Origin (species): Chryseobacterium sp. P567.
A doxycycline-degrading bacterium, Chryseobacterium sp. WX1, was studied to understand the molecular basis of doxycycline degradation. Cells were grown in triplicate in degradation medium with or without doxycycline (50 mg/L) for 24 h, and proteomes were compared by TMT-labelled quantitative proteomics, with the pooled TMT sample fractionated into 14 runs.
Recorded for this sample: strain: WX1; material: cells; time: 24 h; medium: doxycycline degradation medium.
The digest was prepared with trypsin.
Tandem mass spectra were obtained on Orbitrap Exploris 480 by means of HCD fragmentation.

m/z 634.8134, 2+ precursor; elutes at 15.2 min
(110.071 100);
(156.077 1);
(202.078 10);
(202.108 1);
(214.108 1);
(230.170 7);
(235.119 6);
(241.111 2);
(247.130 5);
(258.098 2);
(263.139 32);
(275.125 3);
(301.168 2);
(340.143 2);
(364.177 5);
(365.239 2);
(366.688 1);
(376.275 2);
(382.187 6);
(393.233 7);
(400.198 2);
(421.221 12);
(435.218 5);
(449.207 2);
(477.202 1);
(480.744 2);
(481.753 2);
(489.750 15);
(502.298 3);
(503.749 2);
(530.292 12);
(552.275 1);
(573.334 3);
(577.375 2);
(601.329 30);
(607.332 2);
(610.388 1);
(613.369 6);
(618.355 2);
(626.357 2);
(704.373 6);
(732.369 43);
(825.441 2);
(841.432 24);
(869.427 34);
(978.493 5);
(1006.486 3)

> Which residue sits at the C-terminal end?
F = phenylalanine.

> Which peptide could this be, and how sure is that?
[TMT6plex]-YHAMHHPF
Probability correct: 0.99
Other candidates: -

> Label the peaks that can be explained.
y2 at 263.139, y3 at 400.198, b1 at 393.233, b2 at 530.292, b3 at 601.329, b4 at 732.369, b4++ at 366.688, b5 at 869.427, b5++ at 435.218, b6 at 1006.486, b6++ at 503.749, b7++ at 552.275, y3-H2O at 382.187, a1 at 365.239, a2 at 502.298, a3 at 573.334, a4 at 704.373, a5 at 841.432, a6 at 978.493, int(HP) at 235.119, int(HH-CO) at 247.130, int(HH) at 275.125, int(HAM) at 340.143, int(HAMH) at 477.202, imm(H) at 110.071, tag ion at 230.170

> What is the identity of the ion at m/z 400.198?
m/z 400.198 is y3: the last 3 residues (HPF), charge 1+.

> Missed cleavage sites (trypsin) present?
Zero missed sites.

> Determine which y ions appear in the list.
y2 and y3.